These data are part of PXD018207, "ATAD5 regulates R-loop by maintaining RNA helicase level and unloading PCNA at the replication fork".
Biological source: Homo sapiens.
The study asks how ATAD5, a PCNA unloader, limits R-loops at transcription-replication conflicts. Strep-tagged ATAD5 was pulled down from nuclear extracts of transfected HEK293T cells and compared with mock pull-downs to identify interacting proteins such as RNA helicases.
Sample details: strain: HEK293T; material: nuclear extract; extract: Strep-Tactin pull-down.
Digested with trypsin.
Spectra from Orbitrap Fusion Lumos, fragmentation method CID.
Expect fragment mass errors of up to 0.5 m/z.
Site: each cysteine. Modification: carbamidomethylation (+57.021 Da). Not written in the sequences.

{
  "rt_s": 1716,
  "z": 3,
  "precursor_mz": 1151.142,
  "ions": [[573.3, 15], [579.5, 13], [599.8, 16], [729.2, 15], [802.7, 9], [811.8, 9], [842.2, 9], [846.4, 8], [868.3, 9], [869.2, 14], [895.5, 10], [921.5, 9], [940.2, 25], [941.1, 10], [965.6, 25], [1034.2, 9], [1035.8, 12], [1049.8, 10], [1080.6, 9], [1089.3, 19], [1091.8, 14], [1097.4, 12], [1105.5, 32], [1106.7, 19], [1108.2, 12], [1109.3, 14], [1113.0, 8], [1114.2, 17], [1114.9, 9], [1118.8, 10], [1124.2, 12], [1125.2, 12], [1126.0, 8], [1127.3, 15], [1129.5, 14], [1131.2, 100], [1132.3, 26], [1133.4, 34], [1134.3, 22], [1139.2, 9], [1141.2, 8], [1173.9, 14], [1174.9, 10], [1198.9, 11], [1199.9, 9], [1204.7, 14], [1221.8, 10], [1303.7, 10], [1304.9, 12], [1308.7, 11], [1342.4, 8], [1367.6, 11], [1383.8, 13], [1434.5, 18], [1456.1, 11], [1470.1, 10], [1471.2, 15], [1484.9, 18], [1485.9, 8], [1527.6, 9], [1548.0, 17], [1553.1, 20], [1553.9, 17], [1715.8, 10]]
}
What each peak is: 579.5 -> b14+++, 846.4 -> b7, 868.3 -> b14++, 1114.2 -> y9, 1221.8 -> y20++, 1367.6 -> y11, 1434.5 -> b23++, 1470.1 -> b24++, 1527.6 -> y12, 1553.1 -> y25++, 1715.8 -> y14
Peptide: VSCHTTCYRPTCVISTCPRPLCCASSCC as its M+1 isotope
Posterior probability: 35%